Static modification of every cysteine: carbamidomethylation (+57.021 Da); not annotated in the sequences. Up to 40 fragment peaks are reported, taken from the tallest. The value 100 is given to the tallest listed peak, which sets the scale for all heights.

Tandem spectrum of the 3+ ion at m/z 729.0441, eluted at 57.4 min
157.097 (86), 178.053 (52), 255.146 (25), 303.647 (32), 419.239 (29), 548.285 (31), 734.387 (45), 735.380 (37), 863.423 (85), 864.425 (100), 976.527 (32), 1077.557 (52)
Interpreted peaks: y3 (419.24); y4 (548.29); y6 (734.39); y7 (863.42); y8 (976.53); y9 (1077.56); b2 (157.10); y2-NH3 (255.15)
Best candidate: GVEPAAAEALAQTLESVEFPR [0.90]
Modified residues: none
Protein's organism: Amycolatopsis mediterranei
Residues whose order the peaks leave open: G1-V2, E3-Q12, S16-V17, F19-R21

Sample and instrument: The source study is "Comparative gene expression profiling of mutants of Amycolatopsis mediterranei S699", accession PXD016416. The sample analysed here came from Amycolatopsis mediterranei S699. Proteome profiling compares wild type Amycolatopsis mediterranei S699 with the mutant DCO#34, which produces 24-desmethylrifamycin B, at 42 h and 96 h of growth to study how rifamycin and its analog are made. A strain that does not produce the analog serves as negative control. Sample details: material: cells. Digestion enzyme: trypsin. Recorded on Q Exactive.